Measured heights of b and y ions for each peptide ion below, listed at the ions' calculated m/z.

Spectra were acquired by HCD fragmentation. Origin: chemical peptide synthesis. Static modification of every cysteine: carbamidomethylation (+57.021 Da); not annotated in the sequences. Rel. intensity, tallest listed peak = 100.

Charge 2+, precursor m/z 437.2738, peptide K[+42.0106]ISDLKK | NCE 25
147.113 26 [y1]
275.208 5 [y2]
284.197 25 [b2]
371.229 5 [b3]
388.292 13 [y3]
486.256 19 [b4]
503.319 3 [y4]
590.351 100 [y5]
599.340 9 [b5]
703.435 21 [y6]
727.435 2 [b6]

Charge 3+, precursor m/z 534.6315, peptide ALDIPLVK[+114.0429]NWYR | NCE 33
175.119 6 [y1]
185.128 15 [b2]
300.155 28 [b3]
338.182 7 [y2]
413.239 2 [b4]
440.725 3 [y5²⁺]
490.259 6 [y6²⁺]
510.292 2 [b5]
524.262 7 [y3]
546.801 3 [y7²⁺]
595.327 100 [y8²⁺]
638.305 19 [y4]
651.870 5 [y9²⁺]
880.442 25 [y5]
979.511 25 [y6]
1092.595 10 [y7]
1189.648 17 [y8]

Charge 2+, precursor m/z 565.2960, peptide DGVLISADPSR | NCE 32
173.056 7 [b2]
175.119 5 [y1]
272.124 92 [b3]
359.204 89 [y3]
385.208 28 [b4]
474.231 6 [y4]
498.292 2 [b5]
545.268 14 [y5]
632.300 100 [y6]
745.384 65 [y7]
858.468 43 [y8]

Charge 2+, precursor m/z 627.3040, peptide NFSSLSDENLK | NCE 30
147.113 6 [y1]
260.197 3 [y2]
262.119 45 [b2]
349.151 8 [b3]
374.240 8 [y3]
503.282 11 [y4]
618.309 20 [y5]
705.341 42 [y6]
818.425 22 [y7]
905.457 41 [y8]
992.490 100 [y9]
1139.558 2 [y10]

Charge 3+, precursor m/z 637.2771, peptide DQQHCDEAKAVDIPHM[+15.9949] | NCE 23
166.053 62 [y1]
244.093 21 [b2]
400.165 61 [y3]
463.742 13 [y8²⁺]
499.260 65 [y9²⁺]
513.249 53 [y4]
556.725 26 [b9²⁺]
563.782 27 [y10²⁺]
592.243 53 [b10²⁺]
628.276 100 [y5]
641.778 35 [b11²⁺]
699.291 77 [b12²⁺]
701.310 26 [y12²⁺]
727.344 31 [y6]
755.833 50 [b13²⁺]
769.840 40 [y13²⁺]
784.268 19 [b6]
798.381 47 [y7]
833.869 34 [y14²⁺]
872.889 43 [b15²⁺]
913.310 33 [b7]
984.348 47 [b8]

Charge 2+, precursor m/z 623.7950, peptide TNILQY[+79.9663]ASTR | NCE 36
175.119 8 [y1]
216.098 100 [b2]
276.167 4 [y2]
329.182 19 [b3]
363.199 6 [y3]
403.166 1 [y6²⁺]
434.236 10 [y4]
442.266 1 [b4]
459.708 3 [y7²⁺]
677.265 25 [y5]
805.324 25 [y6]
918.408 64 [y7]
1031.492 15 [y8]

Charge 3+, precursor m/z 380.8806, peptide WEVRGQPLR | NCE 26
175.119 6 [y1]
193.132 1 [y3²⁺]
288.203 1 [y2]
363.722 2 [y6²⁺]
385.256 8 [y3]
413.256 39 [y7²⁺]
477.778 100 [y8²⁺]
570.336 3 [y5]